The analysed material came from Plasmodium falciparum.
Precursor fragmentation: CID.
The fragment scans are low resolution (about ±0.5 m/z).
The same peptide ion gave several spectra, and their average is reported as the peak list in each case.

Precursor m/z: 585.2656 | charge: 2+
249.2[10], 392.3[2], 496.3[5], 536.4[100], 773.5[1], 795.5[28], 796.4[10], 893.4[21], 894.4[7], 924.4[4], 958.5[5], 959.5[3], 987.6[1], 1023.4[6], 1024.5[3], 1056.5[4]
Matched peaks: 496.3 [y4], 893.4 [y7 +DS(ph)D], 1056.5 [y8 +Y], 392.3 [b3 +IYD], 924.4 [b7], 1023.4 [b8 +V], 795.5 [y7-H3PO4], 958.5 [y8-H3PO4], 249.2 [a2], 536.4 [p-H3PO4^2], 796.4 [y7-H3PO4 iso1], 894.4 [y7 iso1], 959.5 [y8-H3PO4 iso1], 1024.5 [b8 iso1]
Hits:
1. IYDS(ph)DHIVK, 99%
Mods: phosphorylation on S4
Monoisotopic mass: 1168.5166 Da
Matched intensity: 99%